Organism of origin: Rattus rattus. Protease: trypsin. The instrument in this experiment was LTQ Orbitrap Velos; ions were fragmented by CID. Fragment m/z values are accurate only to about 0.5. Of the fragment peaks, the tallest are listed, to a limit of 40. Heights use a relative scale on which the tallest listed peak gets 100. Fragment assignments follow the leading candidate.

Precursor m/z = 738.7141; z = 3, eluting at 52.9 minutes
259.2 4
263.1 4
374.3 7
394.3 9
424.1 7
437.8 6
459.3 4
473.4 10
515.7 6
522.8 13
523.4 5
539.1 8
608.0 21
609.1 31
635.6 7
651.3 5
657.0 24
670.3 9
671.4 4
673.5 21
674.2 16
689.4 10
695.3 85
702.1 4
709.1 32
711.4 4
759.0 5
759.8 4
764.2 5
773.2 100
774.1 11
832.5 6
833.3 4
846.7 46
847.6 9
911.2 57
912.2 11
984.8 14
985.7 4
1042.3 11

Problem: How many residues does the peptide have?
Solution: Residues: 14.

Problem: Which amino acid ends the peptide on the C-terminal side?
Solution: That is leucine or isoleucine (L/I).

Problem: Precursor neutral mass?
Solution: Neutral mass = 3 × (m/z − 1.00728) = 2213.120 Da.

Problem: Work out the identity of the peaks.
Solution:
394.3 → y3
670.3 → y5
437.8 → b2(2+)
522.8 → b4(2+)
609.1 → b6(2+)
673.5 → b7(2+)
709.1 → b8(2+)
773.2 → b9(2+)
911.2 → b11(2+)
608.0 → b11(3+)
984.8 → b12(2+)
657.0 → b12(3+)
1042.3 → b13(2+)
695.3 → b13(3+)
764.2 → b9-H2O(2+)
473.4 → b3(2+) or b8(3+)
846.7 → b10(2+) or a2
671.4 → y5+i

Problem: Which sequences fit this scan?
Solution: [iTRAQ8plex]-K[iTRAQ8plex]HAVGDEAQFEM[Oxidation]DI (high, 99%)

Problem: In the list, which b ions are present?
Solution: b2, b4, b6, b7, b8, b9, b11, b12 and b13.

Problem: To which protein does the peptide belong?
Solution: Eukaryotic translation initiation factor 4E binding protein 2 (Eif4ebp2, A0A0G2K113, Rattus norvegicus), residues 107 to 120.